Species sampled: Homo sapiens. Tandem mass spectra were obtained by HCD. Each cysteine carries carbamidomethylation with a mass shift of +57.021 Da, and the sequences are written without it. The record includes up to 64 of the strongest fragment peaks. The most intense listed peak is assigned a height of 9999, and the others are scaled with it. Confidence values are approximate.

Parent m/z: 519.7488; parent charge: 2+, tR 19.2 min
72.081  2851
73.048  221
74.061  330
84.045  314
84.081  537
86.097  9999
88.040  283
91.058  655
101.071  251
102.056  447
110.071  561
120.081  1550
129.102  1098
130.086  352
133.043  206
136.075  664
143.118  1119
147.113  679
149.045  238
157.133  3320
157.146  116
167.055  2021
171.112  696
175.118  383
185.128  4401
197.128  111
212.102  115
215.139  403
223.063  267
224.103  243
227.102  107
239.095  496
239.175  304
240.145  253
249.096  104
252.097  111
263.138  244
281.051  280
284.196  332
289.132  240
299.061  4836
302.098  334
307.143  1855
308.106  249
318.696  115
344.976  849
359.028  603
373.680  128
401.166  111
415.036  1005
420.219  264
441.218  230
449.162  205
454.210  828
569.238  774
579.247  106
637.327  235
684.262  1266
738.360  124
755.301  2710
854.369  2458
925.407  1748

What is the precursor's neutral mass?
The calculation (m/z − 1.00728) × 2 returns 1037.483 Da.

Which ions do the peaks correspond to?
imm. L/I 86.10 | b2 185.13 | a2 157.13 | imm. V 72.08 | y6 755.30 | y7 854.37 | y2 307.14 | y8 925.41 | imm. F 120.08 | y5 684.26 | internal-AV-CO 143.12 | y1-H2O 129.10 | y3 454.21 | y4 569.24 | internal-AV 171.11 | y1 147.11 | imm. K-NH3 84.08 | y1-NH3 130.09 | internal-ADD 302.10 | b3 284.20 | imm. D 88.04 | internal-FC 308.11 | y2-H2O 289.13 | imm. C(cam) 133.04 | internal-VADD 401.17

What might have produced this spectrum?
IAVADDFCK (0.99)

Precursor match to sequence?
The m/z calculates to 519.7499, so the error is -2.1 ppm.

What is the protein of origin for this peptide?
Echinoderm microtubule-associated protein-like 4 (EML4, Q9HC35), residues 804 to 812.